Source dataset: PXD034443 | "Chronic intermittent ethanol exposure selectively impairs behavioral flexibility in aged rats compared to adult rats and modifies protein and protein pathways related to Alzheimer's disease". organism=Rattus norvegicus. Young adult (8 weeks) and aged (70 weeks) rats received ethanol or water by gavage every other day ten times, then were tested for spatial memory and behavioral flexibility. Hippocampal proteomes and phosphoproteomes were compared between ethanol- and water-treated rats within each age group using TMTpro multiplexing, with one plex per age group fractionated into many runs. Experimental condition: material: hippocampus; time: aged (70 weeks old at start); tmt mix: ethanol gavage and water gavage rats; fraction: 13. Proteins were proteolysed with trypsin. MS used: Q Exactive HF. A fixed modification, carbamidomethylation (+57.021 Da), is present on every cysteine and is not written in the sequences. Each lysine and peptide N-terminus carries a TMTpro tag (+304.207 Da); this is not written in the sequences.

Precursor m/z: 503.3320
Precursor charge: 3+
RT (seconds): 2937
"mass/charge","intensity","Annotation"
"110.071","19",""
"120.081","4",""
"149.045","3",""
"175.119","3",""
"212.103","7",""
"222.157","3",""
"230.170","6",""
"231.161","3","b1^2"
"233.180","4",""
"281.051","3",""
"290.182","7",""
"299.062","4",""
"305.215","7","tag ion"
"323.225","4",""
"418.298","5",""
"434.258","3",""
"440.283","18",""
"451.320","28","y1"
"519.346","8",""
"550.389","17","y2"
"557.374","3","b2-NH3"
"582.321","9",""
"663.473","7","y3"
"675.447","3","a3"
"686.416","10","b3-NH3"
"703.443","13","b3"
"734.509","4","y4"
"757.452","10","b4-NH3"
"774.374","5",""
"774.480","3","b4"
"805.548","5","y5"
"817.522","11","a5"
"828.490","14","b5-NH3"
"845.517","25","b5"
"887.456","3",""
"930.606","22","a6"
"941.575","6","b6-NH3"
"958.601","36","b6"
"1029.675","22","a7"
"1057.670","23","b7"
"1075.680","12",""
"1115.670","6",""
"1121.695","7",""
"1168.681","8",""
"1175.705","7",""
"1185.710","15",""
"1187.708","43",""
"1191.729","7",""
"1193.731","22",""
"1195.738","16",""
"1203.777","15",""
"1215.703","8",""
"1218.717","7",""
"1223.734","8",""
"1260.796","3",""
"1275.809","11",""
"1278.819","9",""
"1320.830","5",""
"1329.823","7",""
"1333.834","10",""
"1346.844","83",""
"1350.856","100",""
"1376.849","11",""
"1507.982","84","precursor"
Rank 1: RLEAALVK - near certain
Theoretical neutral mass: 1506.9743 Da | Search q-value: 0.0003 | Species: Rattus norvegicus | Order taken from the database: L2-E3